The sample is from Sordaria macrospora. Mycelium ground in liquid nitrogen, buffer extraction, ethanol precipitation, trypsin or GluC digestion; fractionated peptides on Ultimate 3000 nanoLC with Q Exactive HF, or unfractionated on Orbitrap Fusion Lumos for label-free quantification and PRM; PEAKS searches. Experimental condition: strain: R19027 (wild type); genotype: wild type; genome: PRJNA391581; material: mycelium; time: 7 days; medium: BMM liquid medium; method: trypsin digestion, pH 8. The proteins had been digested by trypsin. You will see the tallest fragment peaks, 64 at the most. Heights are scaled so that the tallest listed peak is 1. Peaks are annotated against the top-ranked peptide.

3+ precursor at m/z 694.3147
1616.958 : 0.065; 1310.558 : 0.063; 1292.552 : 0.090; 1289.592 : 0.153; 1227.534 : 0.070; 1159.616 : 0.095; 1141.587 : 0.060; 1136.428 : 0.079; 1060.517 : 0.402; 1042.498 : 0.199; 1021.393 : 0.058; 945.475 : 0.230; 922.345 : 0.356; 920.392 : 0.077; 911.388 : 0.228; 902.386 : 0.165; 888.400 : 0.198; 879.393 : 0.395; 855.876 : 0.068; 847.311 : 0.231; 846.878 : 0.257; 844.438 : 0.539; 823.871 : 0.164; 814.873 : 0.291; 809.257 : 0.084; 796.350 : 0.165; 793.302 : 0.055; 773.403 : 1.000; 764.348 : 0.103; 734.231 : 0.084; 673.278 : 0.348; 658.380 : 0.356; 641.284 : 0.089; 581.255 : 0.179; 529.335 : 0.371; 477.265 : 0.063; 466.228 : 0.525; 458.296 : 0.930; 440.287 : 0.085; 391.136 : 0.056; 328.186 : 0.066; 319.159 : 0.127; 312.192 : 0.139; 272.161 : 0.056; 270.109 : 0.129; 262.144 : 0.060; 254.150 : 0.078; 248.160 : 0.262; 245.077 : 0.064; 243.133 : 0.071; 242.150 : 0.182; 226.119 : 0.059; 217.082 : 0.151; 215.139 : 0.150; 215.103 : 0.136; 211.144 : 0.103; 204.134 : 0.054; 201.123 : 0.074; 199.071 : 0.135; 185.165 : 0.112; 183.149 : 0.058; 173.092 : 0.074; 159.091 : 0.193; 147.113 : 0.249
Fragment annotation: 147.113 [y1+], 248.160 [y2+], 458.296 [y4+], 529.335 [y5+], 658.380 [y6+], 773.403 [y7+], 844.438 [y8+], 945.475 [y9+], 1060.517 [y10+], 809.257 [b4+], 922.345 [b5+], 1136.428 [b7+], 440.287 [y4-H2O+], 1042.498 [y10-H2O+], 1141.587 [y11-H2O+], 173.092 [int TA], 183.149 [int PL-CO], 199.071 [int DT-H2O], 211.144 [int PL], 215.103 [int DV], 215.139 [int LT], 217.082 [int DT], 245.077 [int DE], 312.192 [int PLT], 328.186 [int DVL], 159.091 [immonium W]
Match: WC(+305.07)DVLVDTADEAPLTK (highly likely)
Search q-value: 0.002
Protein match: Fruit body lectin homologue (tap1, Q50IV4)
Residues the ladder does not order: W1-V4, P13-L14